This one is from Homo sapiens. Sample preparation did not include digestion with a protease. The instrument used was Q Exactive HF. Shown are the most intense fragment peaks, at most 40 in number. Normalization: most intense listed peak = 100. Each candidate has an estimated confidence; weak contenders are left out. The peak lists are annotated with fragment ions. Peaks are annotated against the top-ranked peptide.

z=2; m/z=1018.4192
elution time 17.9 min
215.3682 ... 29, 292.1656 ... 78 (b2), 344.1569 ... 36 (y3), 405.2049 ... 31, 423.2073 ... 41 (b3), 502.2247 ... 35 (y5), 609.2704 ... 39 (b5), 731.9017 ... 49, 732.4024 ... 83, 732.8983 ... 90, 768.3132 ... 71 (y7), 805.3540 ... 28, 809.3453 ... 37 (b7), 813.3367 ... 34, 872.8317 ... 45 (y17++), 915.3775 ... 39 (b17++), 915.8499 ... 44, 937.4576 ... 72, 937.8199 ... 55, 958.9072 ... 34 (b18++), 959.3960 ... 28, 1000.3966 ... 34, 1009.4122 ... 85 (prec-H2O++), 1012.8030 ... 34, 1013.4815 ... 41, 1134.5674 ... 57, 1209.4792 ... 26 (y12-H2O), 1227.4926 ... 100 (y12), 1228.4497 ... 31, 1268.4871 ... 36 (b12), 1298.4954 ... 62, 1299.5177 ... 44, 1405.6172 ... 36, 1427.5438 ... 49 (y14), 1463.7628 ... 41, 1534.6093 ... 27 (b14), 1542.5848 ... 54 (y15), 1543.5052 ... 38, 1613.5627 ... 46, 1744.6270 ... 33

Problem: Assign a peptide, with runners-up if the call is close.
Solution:
1) YKMADEAGSEADHEGTHST	high, 99%

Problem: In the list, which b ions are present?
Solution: b2, b3, b5, b7, b12, b14, b17 and b18.